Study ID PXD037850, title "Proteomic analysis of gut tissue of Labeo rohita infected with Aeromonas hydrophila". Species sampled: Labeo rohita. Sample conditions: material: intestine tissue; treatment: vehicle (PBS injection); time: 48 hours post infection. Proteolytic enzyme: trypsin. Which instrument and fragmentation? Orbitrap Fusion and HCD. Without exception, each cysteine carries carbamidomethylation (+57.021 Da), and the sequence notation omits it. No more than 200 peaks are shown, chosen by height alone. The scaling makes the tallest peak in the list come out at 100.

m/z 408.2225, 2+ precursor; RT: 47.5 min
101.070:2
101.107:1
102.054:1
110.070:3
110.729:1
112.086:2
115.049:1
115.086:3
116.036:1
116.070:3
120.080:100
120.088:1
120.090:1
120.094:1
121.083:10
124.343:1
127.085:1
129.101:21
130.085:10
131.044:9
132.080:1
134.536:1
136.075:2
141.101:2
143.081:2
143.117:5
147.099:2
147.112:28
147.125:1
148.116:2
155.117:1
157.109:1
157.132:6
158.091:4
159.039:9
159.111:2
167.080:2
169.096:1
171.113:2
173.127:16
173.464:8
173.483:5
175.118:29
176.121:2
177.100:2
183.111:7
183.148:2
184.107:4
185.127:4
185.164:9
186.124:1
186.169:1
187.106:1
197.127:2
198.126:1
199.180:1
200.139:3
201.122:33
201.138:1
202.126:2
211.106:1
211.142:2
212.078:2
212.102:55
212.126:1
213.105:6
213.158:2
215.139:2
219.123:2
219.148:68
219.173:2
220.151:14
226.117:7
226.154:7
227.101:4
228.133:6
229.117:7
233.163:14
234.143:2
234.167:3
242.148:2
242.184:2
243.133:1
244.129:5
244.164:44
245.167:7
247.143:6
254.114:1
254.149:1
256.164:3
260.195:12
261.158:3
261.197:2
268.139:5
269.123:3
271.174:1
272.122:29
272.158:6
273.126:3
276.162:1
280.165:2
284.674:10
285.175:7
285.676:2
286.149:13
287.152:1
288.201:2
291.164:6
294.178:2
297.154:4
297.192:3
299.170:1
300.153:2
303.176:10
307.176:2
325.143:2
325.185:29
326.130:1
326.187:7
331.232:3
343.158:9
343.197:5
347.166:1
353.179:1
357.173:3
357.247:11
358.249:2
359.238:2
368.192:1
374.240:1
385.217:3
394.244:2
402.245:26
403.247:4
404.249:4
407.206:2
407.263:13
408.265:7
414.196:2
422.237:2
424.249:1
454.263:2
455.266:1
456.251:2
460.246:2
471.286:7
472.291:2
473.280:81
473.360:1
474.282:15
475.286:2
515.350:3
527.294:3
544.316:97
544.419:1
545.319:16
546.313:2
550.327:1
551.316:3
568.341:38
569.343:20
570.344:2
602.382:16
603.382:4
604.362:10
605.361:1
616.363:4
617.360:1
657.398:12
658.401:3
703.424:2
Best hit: [Carbamyl]-DLAAVQR
ID confidence: 85%
Next best: nothing close
Theoretical neutral mass: 814.4297 Da | Explained intensity: 31% | Residues whose order the peaks leave open: none
Ions assigned: y1 = 175.118, y2 = 303.176, y3 = 402.245, y4 = 473.280, y5 = 544.316, y6 = 657.398, b1 = 159.039, b2 = 272.122, b3 = 343.158, b4 = 414.196, y1-H2O = 157.109, y1-NH3 = 158.091, y2-NH3 = 286.149, y3-NH3 = 385.217, y4-H2O = 455.266, y4-NH3 = 456.251, y5-NH3 = 527.294, b2-H2O = 254.114, a1 = 131.044, a2 = 244.129, AAV internal = 242.148, LAA internal = 256.164, AVQ internal = 299.170, imm(Q) = 101.070, imm(R-NH3) = 112.086, y1 isotope = 176.121, b2 isotope = 273.126, y2-NH3 isotope = 287.152, y3 isotope = 403.247, y4 isotope = 474.282, y4 2nd isotope = 475.286, y5 isotope = 545.319, y6 isotope = 658.401